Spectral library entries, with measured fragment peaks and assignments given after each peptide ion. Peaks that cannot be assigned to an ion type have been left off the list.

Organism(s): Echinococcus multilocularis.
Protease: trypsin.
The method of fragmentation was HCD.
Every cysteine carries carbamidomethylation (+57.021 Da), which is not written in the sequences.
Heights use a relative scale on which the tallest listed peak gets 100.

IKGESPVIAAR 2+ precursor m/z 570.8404
(84.045, 23) (imm. E-H2O);(84.082, 46) (imm. K-NH3);(86.097, 27) (imm. L/I);(158.092, 6) (y1-NH3);(175.119, 37) (y1);(242.185, 12) (b2);(315.164, 4) (int(KGE));(505.290, 13) (y10-H2O(2+));(514.299, 47) (y10(2+));(626.400, 20) (y6)
(713.428, 27) (y7);(842.476, 6) (y8);(899.494, 100) (y9)
ID confidence: 99%

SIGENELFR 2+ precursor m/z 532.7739
(84.045, 7) (imm. E-H2O);(86.097, 48) (imm. L/I);(87.056, 9) (imm. N);(102.055, 7) (imm. E);(120.081, 9) (imm. F);(158.093, 3) (y1-NH3);(159.078, 3) (int(GE-CO));(173.129, 100) (a2);(175.119, 13) (y1);(183.114, 3) (b2-H2O)
(187.071, 3) (int(GE));(201.124, 13) (b2);(244.092, 4) (int(EN));(322.186, 4) (y2);(430.158, 2) (int(GENE));(435.266, 5) (y3);(678.353, 7) (y5);(807.395, 3) (y6);(864.420, 40) (y7)
ID confidence: 99%